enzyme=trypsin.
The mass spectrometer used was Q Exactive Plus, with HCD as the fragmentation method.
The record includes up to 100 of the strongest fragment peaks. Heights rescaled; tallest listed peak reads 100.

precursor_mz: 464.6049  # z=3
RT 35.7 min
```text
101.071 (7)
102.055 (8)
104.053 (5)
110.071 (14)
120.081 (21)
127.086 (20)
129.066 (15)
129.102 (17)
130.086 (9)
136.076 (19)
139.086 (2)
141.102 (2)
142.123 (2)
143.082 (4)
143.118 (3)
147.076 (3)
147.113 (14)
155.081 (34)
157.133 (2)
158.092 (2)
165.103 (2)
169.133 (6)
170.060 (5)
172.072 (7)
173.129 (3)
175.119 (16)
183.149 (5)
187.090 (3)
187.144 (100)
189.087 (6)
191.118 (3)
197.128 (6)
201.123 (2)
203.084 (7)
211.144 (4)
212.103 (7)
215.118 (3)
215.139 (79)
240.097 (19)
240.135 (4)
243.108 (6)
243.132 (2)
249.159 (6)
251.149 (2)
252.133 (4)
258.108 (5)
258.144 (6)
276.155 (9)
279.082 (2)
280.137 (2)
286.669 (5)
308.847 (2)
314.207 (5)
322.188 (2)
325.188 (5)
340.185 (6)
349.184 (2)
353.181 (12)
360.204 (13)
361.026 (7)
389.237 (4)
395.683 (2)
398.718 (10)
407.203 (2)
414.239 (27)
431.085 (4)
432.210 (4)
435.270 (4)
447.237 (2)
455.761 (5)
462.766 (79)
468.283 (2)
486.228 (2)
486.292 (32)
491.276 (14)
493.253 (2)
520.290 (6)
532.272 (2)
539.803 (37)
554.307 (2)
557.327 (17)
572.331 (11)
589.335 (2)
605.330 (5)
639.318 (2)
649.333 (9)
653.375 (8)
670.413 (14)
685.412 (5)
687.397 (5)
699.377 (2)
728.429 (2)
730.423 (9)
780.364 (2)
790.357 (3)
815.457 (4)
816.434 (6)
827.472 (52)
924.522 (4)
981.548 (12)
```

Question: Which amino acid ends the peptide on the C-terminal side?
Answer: K, that is, lysine.

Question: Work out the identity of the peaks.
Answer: 147.11 = y1, 730.42 = y7, 827.47 = y8, 414.24 = y8++, 924.52 = y9, 462.77 = y9++, 981.55 = y10, 491.28 = y10++, 539.80 = y11++, 360.20 = y11+++, 589.34 = y12++, 215.14 = b2, 314.21 = b3, 468.28 = b5, 129.10 = y1-H2O, 130.09 = y1-NH3, 197.13 = b2-H2O, 187.14 = a2, 127.09 = internal PG-CO, 155.08 = internal PG, 252.13 = internal PGP, 349.18 = internal PGPP

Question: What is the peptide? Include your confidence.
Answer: TLVPGPPGSSRPVK 99%